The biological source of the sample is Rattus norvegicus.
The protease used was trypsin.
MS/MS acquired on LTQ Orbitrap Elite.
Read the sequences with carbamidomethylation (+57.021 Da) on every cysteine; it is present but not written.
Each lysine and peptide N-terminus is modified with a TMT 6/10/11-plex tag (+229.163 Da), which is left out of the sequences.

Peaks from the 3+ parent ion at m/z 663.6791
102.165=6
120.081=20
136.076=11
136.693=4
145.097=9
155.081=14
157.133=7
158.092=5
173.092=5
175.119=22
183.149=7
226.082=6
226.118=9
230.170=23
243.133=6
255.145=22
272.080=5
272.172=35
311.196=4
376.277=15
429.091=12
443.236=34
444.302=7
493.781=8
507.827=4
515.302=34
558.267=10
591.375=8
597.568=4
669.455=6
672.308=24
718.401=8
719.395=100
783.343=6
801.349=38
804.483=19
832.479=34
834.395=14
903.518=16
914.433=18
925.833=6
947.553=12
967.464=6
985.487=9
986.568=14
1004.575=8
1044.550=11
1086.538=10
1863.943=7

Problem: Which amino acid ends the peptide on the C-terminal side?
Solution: R, arginine.

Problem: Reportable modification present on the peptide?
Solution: No.

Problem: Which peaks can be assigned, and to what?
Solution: 175.119 [y1]; 272.172 [y2]; 443.236 [y4]; 558.267 [y5]; 672.308 [y6]; 801.349 [y7]; 914.433 [y8]; 985.487 [y9]; 1086.538 [y10]; 515.302 [b3]; 719.395 [b5]; 832.479 [b6]; 903.518 [b7]; 1004.575 [b8]; 158.092 [y1-NH3]; 255.145 [y2-NH3]; 783.343 [y7-H2O]; 967.464 [y9-H2O]; 986.568 [b8-H2O]; 804.483 [a6]; 145.097 [internal AT-CO]; 155.081 [internal AT-H2O]; 173.092 [internal AT]; 243.133 [internal LE]; 120.081 [immonium F]; 230.170 [whole tag]

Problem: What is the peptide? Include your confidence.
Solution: IGDFGLATALENDGNPR
P(correct): 0.99
Also possible: -

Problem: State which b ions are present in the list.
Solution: b3, b5, b6, b7 and b8.

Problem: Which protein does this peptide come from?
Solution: Interferon-induced, double-stranded RNA-activated protein kinase (Eif2ak2, Q63184), residues 389 to 405.

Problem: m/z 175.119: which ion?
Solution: Peak m/z 175.119 -> y1: the last residue (R), charge 1+.